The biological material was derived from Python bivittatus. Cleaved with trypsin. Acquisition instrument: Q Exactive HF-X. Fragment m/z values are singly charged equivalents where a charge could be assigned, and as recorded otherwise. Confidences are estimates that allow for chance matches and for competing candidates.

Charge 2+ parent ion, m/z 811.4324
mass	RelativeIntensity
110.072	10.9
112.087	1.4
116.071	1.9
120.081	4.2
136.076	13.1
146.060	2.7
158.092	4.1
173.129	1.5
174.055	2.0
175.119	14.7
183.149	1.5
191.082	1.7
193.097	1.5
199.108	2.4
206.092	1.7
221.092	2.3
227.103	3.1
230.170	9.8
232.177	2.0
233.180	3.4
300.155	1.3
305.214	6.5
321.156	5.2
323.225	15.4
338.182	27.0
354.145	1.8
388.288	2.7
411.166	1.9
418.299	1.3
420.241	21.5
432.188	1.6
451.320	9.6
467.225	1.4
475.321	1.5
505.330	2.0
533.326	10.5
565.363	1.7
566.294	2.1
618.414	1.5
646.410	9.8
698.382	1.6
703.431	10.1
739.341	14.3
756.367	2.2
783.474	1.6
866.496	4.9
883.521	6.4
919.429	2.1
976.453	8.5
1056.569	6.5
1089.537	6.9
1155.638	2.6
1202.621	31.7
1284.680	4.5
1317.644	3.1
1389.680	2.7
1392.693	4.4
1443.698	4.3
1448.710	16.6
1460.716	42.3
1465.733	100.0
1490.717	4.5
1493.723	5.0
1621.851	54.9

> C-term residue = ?
R (arginine).

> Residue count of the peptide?
A total of 10 residues.

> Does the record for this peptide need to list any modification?
Modified: yes (a TMTpro tag on the N-terminus and oxidation to kynurenine on W6).

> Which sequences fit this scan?
1) (+304.21)-DIIGYW(+3.99)VEYR (confidence 0.90)

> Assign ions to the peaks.
y1 175.12
y2 338.18
y3 467.23
y4 566.29
y5 756.37
y6 919.43
y7 976.45
y8 1089.54
y9 1202.62
b1 420.24
b2 533.33
b3 646.41
b4 703.43
b5 866.50
b6 1056.57
b7 1155.64
b8 1284.68
y1-NH3 158.09
y2-NH3 321.16
y5-NH3 739.34
a2 505.33
a3 618.41
prec 1621.85
internal GYW(+3.99) 411.17
imm. R-NH3 112.09
imm. Y 136.08
whole tag 305.21

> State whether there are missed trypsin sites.
Missed sites: 0.

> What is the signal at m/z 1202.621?
m/z 1202.621 is y9: the last 9 residues (IIGYWVEYR), charge 1+.

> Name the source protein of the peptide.
Titin (TTN, A0A9F5I8Y1), residues 29755 to 29764.

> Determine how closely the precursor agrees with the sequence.
The error is +1.8 ppm, given a calculated m/z of 811.4309.